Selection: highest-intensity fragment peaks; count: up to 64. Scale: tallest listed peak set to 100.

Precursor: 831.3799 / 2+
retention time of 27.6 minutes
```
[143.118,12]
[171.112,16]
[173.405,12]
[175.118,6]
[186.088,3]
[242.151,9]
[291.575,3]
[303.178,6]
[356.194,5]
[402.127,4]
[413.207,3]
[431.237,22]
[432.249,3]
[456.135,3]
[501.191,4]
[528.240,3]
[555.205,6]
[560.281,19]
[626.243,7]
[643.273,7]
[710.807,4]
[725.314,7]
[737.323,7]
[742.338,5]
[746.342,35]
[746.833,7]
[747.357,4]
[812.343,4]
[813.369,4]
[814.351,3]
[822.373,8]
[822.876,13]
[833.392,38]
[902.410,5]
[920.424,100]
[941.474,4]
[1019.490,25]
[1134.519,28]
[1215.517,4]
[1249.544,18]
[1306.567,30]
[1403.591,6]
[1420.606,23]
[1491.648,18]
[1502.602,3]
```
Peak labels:
y1: 175.118
y2: 303.178
y4: 431.237
y5: 560.281
y7: 833.392
y8: 920.424
y9: 1019.490
y10: 1134.519
y11: 1249.544
y12: 1306.567
y13: 1420.606
y13^2+: 710.807
y14: 1491.648
b2: 171.112
b3: 242.151
b4: 356.194
b6: 528.240
b7: 643.273
b8: 742.338
y8-H2O: 902.410
y13-NH3: 1403.591
y14-H2O^2+: 737.323
b7-NH3: 626.243
b8-NH3: 725.314
b9-NH3: 812.343
a2: 143.118
prec-H2O^2+: 822.373
prec-NH3^2+: 822.876
int(AN): 186.088
int(NGDD): 402.127
Assignment: AVANGDDVSSWEGAQR 0.99
Chemical formula: C68H104N22O27
Monoisotopic mass: 1660.7441 Da
Bonds covered: 12 of 15
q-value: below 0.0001
Protein: Putative short-chain type dehydrogenase/reductase (FEAC_14920, A0A0D8FTW6)
Protein's organism: Ferrimicrobium acidiphilum
Observed mass: 1660.745 Da
Specificity: one end was not made by the enzyme
Order not fixed by the main ion series: A1-V2, S10-W11, G13-A14

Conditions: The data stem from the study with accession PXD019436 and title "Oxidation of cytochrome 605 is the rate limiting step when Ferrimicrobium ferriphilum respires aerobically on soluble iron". The sample derives from Ferrimicrobium acidiphilum DSM 19497. Recorded for this sample: strain: DSM 19497; material: cells. Enzyme used for proteolysis: trypsin. Instrument = Orbitrap Fusion; fragmentation = HCD.